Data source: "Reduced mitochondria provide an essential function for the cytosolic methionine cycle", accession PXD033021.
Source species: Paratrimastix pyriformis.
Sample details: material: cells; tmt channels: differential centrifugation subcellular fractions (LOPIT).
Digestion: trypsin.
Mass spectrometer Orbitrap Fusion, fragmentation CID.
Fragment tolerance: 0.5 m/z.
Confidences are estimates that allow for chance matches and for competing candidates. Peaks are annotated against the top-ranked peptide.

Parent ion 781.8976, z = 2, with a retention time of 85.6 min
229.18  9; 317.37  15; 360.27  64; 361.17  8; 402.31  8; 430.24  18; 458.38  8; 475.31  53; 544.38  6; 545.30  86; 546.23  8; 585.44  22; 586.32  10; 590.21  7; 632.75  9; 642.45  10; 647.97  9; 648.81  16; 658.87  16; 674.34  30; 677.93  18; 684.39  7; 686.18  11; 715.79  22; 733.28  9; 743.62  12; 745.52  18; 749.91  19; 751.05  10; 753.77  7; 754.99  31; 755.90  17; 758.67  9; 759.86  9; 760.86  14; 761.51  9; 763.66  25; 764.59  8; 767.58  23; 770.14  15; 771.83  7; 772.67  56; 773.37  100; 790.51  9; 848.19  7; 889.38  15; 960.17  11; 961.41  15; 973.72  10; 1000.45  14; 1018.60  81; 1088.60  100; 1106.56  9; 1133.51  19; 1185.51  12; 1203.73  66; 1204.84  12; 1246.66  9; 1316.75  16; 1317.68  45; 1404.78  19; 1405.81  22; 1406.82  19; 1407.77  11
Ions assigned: 317.37: b1; 360.27: y3; 361.17: y3 isotope; 402.31: a2; 430.24: b2; 475.31: y4; 545.30: b3; 546.23: b3 isotope; 590.21: y5; 674.34: b4; 745.52: a5; 772.67: p-18^2; 790.51: y7; 889.38: y8; 973.72: b7; 1000.45: y9-18; 1018.60: y9; 1088.60: b8; 1133.51: y10; 1185.51: b9-18; 1203.73: b9; 1204.84: b9 isotope; 1246.66: y11
Top hit: (+229.16)-SLDEVSLDDANR [very strong, 99%]
Modifications: a TMT 6/10/11-plex tag on the N-terminus
Elemental formula: C61[13C]4H108N17[15N]O26
Theoretical neutral mass: 1561.7787 Da
Precursor error: +1.3 ppm
Bond coverage: 8 of 11
Protein match: Ecotropic viral integration site 5 protein (PAPYR_3280, A0ABQ8UN76)
Taxon: Paratrimastix pyriformis
Observed mass: 1561.781 Da
Residues the ladder does not order: S6-L7, A10-R12